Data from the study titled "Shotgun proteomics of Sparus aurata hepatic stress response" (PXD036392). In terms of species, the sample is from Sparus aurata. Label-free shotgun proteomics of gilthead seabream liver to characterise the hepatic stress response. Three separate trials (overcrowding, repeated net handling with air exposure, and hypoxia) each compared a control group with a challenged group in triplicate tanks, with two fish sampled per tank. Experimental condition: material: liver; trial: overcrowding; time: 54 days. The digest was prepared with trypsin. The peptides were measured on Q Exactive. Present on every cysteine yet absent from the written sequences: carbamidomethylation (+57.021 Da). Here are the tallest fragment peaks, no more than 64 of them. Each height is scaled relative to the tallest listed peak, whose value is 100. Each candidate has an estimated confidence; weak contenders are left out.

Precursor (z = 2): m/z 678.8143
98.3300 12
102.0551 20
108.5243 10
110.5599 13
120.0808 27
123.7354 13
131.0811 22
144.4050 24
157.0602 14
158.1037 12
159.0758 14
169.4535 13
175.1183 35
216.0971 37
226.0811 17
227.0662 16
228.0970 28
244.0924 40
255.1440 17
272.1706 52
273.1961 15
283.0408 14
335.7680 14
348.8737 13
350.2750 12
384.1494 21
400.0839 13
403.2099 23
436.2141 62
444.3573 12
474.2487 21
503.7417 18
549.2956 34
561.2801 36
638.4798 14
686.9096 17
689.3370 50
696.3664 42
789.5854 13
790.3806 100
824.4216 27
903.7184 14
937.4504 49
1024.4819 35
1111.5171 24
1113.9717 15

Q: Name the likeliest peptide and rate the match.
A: ASSSSFTQSAMPR 99%

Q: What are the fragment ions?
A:
120.0808  imm. F
131.0811  a2
159.0758  b2
175.1183  y1
216.0971  internal QS
228.0970  b3-H2O
255.1440  y2-NH3
272.1706  y2
403.2099  y3
474.2487  y4
503.7417  y9-H2O^2
561.2801  y5
689.3370  y6
790.3806  y7
937.4504  y8
1024.4819  y9
1111.5171  y10